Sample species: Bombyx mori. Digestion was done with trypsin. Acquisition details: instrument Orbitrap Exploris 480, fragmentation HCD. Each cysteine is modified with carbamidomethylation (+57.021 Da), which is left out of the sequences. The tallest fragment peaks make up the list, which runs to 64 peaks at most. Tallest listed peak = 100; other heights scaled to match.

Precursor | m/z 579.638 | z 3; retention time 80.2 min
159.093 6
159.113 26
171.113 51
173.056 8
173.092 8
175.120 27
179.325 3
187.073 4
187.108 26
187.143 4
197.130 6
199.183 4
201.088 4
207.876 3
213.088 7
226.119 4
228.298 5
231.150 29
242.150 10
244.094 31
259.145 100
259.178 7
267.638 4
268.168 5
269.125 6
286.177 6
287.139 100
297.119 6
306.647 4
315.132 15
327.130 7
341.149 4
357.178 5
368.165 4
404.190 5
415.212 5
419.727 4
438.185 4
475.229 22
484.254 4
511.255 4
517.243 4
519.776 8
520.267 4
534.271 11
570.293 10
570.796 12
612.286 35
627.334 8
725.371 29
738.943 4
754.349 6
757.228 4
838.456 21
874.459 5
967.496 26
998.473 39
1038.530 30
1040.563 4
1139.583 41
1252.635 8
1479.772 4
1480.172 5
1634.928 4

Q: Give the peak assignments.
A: 171.113 [b2]; 175.120 [y1]; 242.150 [b3]; 244.094 [internal-ADG]; 268.168 [internal-ALT-H2O]; 286.177 [internal-ALT]; 306.647 [y5²⁺]; 315.132 [internal-AADG]; 357.178 [b4]; 404.190 [y3]; 419.727 [y7²⁺]; 475.229 [y4]; 484.254 [y8²⁺]; 511.255 [y9-NH3²⁺]; 519.776 [y9²⁺]; 570.293 [y10²⁺]; 570.796 [y10²⁺+i]; 612.286 [y5]; 725.371 [y6]; 838.456 [y7]; 967.496 [y8]; 1038.530 [y9]; 1139.583 [y10]

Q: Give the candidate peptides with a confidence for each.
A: VAADGALTAELLHANDR [near certain, 99%]

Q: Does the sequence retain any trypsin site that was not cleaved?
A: None present.

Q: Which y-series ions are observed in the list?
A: y1, y3, y4, y5, y6, y7, y8, y9 and y10.

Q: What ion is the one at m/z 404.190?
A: mz=404.190; ion=y3; description=the last 3 residues (NDR), charge 1+